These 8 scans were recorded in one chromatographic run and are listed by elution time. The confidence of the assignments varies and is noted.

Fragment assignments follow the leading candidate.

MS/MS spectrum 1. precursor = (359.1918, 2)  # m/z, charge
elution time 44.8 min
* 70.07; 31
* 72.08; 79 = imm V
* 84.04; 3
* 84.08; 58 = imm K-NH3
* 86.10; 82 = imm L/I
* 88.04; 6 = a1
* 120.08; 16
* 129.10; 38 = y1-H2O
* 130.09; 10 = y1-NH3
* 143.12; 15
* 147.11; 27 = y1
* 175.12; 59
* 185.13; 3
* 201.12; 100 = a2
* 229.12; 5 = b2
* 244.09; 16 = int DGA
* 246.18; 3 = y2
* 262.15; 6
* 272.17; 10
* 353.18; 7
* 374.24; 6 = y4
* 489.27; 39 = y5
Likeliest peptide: DLDGAVK, moderate, 70%

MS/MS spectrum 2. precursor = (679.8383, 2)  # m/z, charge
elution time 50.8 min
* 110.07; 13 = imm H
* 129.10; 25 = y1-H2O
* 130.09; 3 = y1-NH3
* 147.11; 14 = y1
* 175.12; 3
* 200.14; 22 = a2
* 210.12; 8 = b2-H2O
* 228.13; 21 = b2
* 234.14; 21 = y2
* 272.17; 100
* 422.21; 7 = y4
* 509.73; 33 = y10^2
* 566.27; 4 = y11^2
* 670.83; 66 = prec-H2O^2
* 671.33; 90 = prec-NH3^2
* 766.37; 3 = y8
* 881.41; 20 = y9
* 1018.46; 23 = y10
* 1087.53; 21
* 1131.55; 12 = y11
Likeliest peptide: QVIHDSASVGMSK, very high, 98%
Elemental formula: C56H95N17O20S; Error: -2.9 ppm; Backbone bonds with an ion: 7 of 12

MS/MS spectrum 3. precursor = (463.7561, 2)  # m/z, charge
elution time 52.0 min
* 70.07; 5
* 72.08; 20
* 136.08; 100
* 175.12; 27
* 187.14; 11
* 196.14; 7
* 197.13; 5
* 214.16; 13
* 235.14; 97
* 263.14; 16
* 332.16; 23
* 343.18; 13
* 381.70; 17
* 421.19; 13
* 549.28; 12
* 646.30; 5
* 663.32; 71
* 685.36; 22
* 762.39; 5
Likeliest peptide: no peptide assigned

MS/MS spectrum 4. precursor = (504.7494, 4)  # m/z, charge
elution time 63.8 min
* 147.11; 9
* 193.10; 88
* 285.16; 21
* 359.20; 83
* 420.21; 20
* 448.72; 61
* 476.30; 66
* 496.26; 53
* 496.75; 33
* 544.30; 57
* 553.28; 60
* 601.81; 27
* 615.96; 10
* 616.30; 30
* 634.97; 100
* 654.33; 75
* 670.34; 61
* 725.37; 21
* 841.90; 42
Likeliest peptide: unknown

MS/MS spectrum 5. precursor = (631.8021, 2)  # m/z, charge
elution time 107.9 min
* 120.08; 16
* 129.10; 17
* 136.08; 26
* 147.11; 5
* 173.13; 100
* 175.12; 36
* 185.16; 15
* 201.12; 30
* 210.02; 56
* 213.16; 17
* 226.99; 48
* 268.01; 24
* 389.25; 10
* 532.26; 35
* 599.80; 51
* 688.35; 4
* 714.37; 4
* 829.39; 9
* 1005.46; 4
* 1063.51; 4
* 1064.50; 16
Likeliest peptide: unidentified

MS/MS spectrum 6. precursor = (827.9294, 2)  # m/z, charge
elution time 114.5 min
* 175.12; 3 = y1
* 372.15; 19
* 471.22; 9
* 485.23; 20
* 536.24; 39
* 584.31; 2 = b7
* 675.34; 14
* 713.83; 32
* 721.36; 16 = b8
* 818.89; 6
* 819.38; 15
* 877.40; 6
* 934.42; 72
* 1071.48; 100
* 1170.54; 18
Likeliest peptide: VAPGTTGHFVADDVLR, low, 60%

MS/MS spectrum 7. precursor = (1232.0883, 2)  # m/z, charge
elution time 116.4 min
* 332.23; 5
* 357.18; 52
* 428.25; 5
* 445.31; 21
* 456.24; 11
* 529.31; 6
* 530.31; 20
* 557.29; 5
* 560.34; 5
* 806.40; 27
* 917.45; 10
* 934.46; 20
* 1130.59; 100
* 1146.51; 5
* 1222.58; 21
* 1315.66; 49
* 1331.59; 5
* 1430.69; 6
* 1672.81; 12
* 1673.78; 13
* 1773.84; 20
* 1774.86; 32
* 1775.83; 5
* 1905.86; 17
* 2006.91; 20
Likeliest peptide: unidentified

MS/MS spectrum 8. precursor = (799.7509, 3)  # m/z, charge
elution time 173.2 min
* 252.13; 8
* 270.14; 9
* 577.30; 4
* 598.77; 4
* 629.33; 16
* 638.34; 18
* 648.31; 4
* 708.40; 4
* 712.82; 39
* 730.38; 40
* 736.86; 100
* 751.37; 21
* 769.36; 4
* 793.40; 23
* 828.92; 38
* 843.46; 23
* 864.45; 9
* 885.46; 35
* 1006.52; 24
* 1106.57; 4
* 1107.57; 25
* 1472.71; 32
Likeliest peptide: unassigned

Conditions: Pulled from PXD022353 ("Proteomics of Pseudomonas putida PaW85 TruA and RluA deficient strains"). Species sampled: Pseudomonas putida KT2440. Experimental condition: strain: PaW85 (KT2440 isogenic); material: whole cells; genotype: rluA deletion; medium: M9 glucose + casamino acids; time: mid-log phase. Protein cleavage by trypsin. Measured on LTQ Orbitrap XL.